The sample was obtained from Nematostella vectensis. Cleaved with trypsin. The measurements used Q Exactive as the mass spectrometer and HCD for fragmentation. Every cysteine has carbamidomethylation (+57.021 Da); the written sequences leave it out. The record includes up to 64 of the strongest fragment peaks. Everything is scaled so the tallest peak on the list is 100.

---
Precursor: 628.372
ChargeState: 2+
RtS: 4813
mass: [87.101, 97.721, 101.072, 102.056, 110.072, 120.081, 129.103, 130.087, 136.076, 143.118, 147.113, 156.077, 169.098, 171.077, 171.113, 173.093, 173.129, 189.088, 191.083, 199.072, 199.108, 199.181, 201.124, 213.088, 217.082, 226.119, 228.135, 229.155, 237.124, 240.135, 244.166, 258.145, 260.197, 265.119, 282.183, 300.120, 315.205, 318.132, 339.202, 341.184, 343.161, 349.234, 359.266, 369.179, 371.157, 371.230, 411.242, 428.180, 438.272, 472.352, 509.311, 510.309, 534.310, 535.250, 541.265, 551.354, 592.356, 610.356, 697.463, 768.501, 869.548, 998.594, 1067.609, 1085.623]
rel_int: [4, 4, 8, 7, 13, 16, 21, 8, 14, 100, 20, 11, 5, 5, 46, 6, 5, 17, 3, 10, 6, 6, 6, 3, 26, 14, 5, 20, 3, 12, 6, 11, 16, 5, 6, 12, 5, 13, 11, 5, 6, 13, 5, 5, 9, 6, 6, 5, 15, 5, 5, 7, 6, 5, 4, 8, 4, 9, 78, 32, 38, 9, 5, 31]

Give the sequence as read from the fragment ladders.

Neutral precursor mass: 1254.729 Da, from m/z 628.372 at charge 2+.

y ladder, read from the C-terminal end, beginning with water plus a proton (19.018):
y1 147.113: +128.095 = K
y2 260.197: +113.084 = L/I
y3 359.266: +99.069 = V
y4 472.352: +113.086 = L/I
y6 697.463: +225.111 = maybe P + Q; order not shown
y7 768.501: +71.038 = A
y8 869.548: +101.047 = T
y9 998.594: +129.046 = E
y10 1085.623: +87.029 = S
Step from the last y ion to MH+: 170.11 = maybe A + V, or G + L/I; order not shown

Stepping through the b ions from the N-terminus, beginning from a proton (1.007):
b2 171.113: +170.106 = maybe A + V, or G + L/I; order not shown
b3 258.145: +87.032 = S

The steps fix <170.106>SETA<225.111>LVLK, where a mass stands for residues that they leave open. Each L may be isoleucine.

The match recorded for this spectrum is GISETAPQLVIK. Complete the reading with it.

- GI: calculated 170.106, observed 170.106
- PQ: calculated 225.111, observed 225.111
Its calculated mass is 1254.718 Da, and the precursor gives 1254.729.

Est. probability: 99%
Assigned peaks: immonium Q 101.072, immonium E 102.056, y(1)-H2O 129.103, y(1)-NH3 130.087, a(2) 143.118, y(1) 147.113, int AP 169.098, b(2) 171.113, int TA 173.093, int IS-CO 173.129, int SE-CO 189.088, int SE-H2O 199.072, int IS 201.124, int SE 217.082, int PQ 226.119, b(3)-H2O 240.135, b(3) 258.145, y(2) 260.197, int SET-H2O 300.120, int SET 318.132, int PQL 339.202, y(6)++ 349.234, y(3) 359.266, b(4)-H2O 369.179, int PQLV 438.272, y(4) 472.352, y(10)-H2O++ 534.310, b(6)-H2O 541.265, int PQLVI 551.354, y(6) 697.463, y(7) 768.501, y(8) 869.548, y(9) 998.594, y(10)-H2O 1067.609, y(10) 1085.623